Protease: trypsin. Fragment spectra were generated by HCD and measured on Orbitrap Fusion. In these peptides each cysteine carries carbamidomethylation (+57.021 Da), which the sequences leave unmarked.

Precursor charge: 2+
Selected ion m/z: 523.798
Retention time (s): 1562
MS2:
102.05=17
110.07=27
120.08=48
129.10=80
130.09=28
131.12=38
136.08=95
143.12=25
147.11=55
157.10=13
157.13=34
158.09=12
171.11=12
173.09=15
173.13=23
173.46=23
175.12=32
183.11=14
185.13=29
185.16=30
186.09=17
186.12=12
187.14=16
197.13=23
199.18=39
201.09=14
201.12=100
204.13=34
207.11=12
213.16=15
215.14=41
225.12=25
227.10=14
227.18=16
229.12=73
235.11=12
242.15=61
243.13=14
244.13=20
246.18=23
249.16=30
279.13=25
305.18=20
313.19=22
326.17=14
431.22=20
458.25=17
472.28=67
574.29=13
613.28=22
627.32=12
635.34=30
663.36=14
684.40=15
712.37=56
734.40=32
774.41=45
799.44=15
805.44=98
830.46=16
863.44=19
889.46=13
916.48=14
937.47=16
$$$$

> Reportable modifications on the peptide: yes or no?
No.

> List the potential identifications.
LQAVYPEVK
Match probability: 99%

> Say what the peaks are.
147.11 y1; 246.18 y2; 472.28 y4; 635.34 y5; 805.44 y7; 242.15 b2; 313.19 b3; 129.10 y1-H2O; 130.09 y1-NH3; 916.48 y8-NH3; 458.25 y8-H2O 2+; 225.12 b2-NH3; 326.17 internal-PEV; 102.05 immonium E; 136.08 immonium Y

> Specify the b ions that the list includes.
b2 and b3.

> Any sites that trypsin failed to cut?
No missed cleavages.

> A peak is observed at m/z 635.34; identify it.
The ion at m/z 635.34 is y5, corresponding to the last 5 residues (YPEVK), charge 1+.

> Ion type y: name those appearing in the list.
y1, y2, y4, y5 and y7.